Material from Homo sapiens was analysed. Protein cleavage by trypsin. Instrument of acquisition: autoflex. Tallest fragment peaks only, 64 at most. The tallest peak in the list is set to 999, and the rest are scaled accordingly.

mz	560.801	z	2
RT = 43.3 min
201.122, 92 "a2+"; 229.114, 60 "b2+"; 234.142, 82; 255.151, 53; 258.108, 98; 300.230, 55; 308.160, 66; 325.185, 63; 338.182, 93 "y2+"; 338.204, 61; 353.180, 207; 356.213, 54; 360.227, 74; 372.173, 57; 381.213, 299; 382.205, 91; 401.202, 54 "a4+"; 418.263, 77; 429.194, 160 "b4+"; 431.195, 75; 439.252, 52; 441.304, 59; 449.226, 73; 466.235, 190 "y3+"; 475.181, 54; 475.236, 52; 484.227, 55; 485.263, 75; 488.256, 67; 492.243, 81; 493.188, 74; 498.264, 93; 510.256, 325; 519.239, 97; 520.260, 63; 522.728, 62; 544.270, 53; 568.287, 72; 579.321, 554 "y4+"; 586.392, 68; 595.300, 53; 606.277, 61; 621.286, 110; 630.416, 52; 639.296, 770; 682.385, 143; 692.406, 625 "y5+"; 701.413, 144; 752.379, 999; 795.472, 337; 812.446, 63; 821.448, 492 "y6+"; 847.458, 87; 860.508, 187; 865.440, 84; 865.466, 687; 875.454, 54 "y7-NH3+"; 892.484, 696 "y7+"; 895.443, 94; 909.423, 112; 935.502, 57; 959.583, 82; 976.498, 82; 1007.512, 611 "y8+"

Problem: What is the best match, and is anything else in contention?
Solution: LDAELIQYR
Reliability: 99%
Probably mixed in: EQILEEFSK [z=2] - y2+ 234.142, b2+ 258.108, y3+ 381.213, y4+ 510.256, y5+ 639.296, y6+ 752.379, y7+ 865.466